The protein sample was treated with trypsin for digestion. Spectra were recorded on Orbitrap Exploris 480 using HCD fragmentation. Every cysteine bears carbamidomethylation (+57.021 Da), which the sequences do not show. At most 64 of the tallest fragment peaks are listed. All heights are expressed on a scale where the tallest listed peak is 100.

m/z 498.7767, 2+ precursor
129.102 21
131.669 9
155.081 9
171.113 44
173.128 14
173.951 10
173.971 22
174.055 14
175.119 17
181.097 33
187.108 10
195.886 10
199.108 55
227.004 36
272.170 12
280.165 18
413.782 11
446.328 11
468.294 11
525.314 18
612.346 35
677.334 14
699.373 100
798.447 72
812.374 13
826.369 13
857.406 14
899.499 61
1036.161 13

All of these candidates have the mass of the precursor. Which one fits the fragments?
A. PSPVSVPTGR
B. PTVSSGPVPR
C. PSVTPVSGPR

(B)
Counting the matched b and y ions gives 2 for A, 9 for B and 4 for C.

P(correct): 99%
Assignments: GP internal at 155.081 | a2 at 171.113 | y1 at 175.119 | b2-H2O at 181.097 | VS internal at 187.108 | b2 at 199.108 | y2 at 272.170 | b3-H2O at 280.165 | y4 at 468.294 | y5 at 525.314 | y6 at 612.346 | y7 at 699.373 | y8 at 798.447 | y9 at 899.499